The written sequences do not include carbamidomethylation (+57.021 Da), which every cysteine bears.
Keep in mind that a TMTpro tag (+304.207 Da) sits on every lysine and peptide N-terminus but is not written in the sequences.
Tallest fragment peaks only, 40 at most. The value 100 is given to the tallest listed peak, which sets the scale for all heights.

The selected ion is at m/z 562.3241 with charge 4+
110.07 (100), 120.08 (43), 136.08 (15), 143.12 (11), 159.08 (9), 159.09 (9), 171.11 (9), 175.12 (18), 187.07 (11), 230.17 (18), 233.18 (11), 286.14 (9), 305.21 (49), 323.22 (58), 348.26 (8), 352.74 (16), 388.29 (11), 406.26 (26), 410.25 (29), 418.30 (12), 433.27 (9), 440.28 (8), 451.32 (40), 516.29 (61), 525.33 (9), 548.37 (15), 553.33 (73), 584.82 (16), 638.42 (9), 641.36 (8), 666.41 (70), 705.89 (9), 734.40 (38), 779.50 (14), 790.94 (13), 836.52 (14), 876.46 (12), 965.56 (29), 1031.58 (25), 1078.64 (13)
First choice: TFIIGELHPDDRPK (confidence 0.99)
Elemental formula: C90[13C]14H166N22[15N]4O28
Calculated mass: 2245.2716 Da
Error: -1.9 ppm
Explained intensity: 79%
Bond coverage: 12 of 13
Protein match: Cytochrome b5 (CYB5A, P00167)
Location: 78-91
Precursor neutral mass: 2245.267 Da
Order not fixed by the main ion series: P9-D10
Marked peaks:
110.07 immonium H
120.08 immonium F
143.12 internal IG-28
159.08 internal GE-28
171.11 internal IG
187.07 internal GE
305.21 cleaved tag
352.74 y3^2+
406.26 b1
410.25 y4^2+
451.32 y1
516.29 y6^2+
525.33 a2
548.37 y2
553.33 b2
584.82 y7^2+
638.42 a3
641.36 y8^2+
666.41 b3
705.89 y9^2+
734.40 y10^2+
779.50 b4
790.94 y11^2+
836.52 b5
965.56 b6
1031.58 y6
1078.64 b7

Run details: Sample source (organism): Homo sapiens. Peptides were produced with trypsin as the protease. Instrument and fragmentation method: Orbitrap Exploris 480, HCD.